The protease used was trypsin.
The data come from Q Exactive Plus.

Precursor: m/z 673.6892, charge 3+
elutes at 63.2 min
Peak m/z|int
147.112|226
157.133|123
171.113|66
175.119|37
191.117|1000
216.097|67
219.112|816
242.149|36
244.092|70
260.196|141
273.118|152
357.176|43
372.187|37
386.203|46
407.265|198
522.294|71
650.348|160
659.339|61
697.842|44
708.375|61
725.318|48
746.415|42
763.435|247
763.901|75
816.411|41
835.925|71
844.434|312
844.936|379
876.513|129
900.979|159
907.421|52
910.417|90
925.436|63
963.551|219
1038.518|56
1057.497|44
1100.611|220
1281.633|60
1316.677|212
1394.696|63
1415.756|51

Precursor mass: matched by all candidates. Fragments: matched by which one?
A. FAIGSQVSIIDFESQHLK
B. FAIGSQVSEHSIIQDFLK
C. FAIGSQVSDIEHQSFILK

B fits best.

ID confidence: firm
Annotated peaks:
- 147.112: y1+
- 171.113: int IG
- 191.117: a2+
- 216.097: int SQ
- 219.112: b2+
- 242.149: int IQ
- 244.092: int QD
- 260.196: y2+
- 273.118: int GSQ
- 357.176: int IQD
- 372.187: int GSQV
- 386.203: int IGSQ
- 407.265: y3+
- 522.294: y4+
- 650.348: y5+
- 708.375: y12++
- 746.415: y6-NH3+
- 763.435: y6+
- 763.901: y13-NH3++
- 835.925: y15-NH3++
- 844.434: y15++
- 844.936: y15++ 13C
- 876.513: y7+
- 900.979: y16++
- 963.551: y8+
- 1038.518: b10-H2O+
- 1100.611: y9+
- 1316.677: y11+
- 1415.756: y12+